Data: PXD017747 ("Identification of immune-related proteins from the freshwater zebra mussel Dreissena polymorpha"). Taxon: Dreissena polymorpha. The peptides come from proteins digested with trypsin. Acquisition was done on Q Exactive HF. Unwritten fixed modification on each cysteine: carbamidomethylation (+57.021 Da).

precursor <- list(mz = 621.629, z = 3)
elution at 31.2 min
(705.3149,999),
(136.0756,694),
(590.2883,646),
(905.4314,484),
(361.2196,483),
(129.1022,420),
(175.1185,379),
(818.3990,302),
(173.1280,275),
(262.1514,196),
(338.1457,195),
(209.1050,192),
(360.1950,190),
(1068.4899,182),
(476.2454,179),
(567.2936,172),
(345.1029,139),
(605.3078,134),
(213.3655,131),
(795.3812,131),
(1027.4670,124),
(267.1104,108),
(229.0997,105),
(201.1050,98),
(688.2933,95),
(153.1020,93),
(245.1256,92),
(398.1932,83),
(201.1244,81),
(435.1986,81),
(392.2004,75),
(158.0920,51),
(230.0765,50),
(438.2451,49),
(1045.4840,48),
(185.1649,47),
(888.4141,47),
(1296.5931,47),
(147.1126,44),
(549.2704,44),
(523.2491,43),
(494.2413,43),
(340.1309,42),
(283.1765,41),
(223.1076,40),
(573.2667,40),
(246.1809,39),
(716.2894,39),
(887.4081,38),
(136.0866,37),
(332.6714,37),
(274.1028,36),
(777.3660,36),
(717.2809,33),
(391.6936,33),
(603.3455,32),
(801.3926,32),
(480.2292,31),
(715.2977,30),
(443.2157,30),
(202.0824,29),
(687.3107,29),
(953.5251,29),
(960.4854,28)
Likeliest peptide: TKAHEPMYSIDNDVSR [98%]
Modified residues: none
Chemical formula: C78H123N23O28S
Calculated mass: 1861.8629 Da
Share of listed intensity explained: 80%
Backbone bonds with an ion: 12 of 15
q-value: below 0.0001
Protein: Dynamin N-terminal domain-containing protein (DPMN_169964, A0A9D4DVC2)
Position in protein: 12-27
Stretches of unproven order: T1-H4
Assigned peaks: 136.0756: immonium Y; 158.0920: y1-NH3; 173.1280: internal SI-CO; 175.1185: y1; 201.1050: internal PM-CO; 201.1244: internal SI; 202.0824: internal DN-CO; 209.1050: internal AH; 229.0997: internal PM; 230.0765: internal DN; 245.1256: y2-NH3; 262.1514: y2; 267.1104: internal HE; 283.1765: b3-H2O; 332.6714: b6²⁺; 338.1457: internal AHE; 345.1029: internal DND; 361.2196: y3; 398.1932: b7²⁺; 435.1986: internal AHEP; 438.2451: b4; 476.2454: y4; 549.2704: b5-H2O; 567.2936: b5; 573.2667: y5-NH3; 590.2883: y5; 687.3107: y6-H2O; 688.2933: y6-NH3; 705.3149: y6; 777.3660: b7-H2O; 795.3812: b7; 818.3990: y7; 888.4141: y8-NH3; 905.4314: y8; 1027.4670: b9-H2O; 1045.4840: b9; 1068.4899: y9; 1296.5931: y11